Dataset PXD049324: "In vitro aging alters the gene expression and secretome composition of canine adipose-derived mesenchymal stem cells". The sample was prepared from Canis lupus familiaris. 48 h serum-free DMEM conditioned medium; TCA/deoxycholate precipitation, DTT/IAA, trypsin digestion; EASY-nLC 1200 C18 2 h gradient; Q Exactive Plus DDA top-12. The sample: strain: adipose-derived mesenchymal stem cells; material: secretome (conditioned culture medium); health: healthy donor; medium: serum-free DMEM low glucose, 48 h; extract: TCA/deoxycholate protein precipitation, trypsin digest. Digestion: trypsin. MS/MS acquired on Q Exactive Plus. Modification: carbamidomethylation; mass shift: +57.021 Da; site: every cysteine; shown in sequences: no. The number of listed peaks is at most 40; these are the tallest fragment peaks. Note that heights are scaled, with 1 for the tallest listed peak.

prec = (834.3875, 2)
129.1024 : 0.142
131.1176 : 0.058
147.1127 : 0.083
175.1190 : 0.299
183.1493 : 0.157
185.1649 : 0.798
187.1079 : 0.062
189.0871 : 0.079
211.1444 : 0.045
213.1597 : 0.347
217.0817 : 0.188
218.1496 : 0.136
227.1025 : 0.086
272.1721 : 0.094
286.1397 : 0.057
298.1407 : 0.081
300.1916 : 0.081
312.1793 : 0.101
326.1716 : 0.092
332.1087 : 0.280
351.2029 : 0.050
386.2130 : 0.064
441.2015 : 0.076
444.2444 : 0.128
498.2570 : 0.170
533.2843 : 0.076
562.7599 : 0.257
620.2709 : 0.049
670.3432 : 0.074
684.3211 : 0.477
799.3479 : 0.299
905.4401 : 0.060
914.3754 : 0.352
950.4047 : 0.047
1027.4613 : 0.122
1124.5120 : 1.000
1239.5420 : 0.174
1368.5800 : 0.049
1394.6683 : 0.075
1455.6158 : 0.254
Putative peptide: LVSEDPIDDGEWHR (99%)
Calculated mass: 1666.7587 Da
Mass error: +1.0 ppm
Bond coverage: 11 of 13
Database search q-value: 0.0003
Neutral mass: 1666.760 Da
Order not shown by the fragments: L1-V2, G10-E11
Peaks accounted for: y_1 175.1190, internal PI-CO 183.1493, a_2 185.1649, internal VS 187.1079, internal SE-CO 189.0871, internal PI 211.1444, b_2 213.1597, internal SE 217.0817, b_3 300.1916, y_2 312.1793, internal DPI 326.1716, internal SED 332.1087, internal DPID 441.2015, y_3 498.2570, y_9++ 562.7599, y_10++ 620.2709, y_5 684.3211, y_6 799.3479, y_7 914.3754, y_8 1027.4613, y_9 1124.5120, y_10 1239.5420, y_11 1368.5800, y_12 1455.6158